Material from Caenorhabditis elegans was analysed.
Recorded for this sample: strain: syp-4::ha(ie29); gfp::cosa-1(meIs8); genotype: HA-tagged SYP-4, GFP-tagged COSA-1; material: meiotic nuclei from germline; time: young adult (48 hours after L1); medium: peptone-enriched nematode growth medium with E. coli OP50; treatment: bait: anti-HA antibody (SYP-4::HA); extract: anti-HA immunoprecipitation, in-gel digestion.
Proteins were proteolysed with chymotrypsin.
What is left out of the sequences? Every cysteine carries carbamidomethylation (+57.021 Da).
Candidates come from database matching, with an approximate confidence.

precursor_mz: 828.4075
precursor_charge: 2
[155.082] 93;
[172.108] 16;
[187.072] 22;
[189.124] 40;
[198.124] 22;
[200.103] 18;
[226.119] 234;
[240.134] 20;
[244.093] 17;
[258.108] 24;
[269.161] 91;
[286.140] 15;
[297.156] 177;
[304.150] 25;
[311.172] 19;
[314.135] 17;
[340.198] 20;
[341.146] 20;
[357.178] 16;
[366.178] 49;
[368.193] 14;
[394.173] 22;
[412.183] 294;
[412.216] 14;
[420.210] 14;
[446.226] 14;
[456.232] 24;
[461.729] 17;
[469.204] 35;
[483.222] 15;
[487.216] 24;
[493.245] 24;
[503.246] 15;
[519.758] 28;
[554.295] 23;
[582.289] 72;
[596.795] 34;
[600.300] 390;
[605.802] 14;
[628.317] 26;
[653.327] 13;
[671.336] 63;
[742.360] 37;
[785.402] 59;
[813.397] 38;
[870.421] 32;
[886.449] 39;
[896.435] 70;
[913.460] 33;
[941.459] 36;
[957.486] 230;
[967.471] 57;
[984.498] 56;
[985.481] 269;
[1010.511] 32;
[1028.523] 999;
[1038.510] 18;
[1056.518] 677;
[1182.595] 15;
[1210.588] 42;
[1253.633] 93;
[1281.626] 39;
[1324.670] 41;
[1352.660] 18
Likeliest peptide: GAGNRTANATAAPGAADGL, very high
Modified residues: none
Molecular formula: C66H110N24O26
Explained intensity: 88%
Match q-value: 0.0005
Source protein: GB1/RHD3-type G domain-containing protein (atln-1, Q9BMU4)
Location: 551-569
Observed mass: 1654.800 Da
Peak assignments:
mz,ion
155.082,PG internal
187.072,AD internal
189.124,y2
200.103,GAA internal
226.119,APG internal
240.134,AAP internal
244.093,ADG internal
258.108,AAD internal
286.140,y3-H2O
297.156,AAPG internal
304.150,y3
357.178,y4-H2O
412.183,PGAAD internal
446.226,y5
456.232,b5
469.204,PGAADG internal
493.245,b11++
503.246,y6
519.758,b12-H2O++
582.289,y7-H2O
596.795,b14-H2O++
600.300,y7
605.802,b14++
628.317,b7
653.327,y8-H2O
671.336,y8
742.360,b8
785.402,a9
813.397,b9
896.435,b10-H2O
957.486,a11
967.471,b11-H2O
985.481,b11
1028.523,a12
1038.510,b12-H2O
1056.518,b12
1182.595,a14
1210.588,b14
1253.633,a15
1281.626,b15
1324.670,a16
1352.660,b16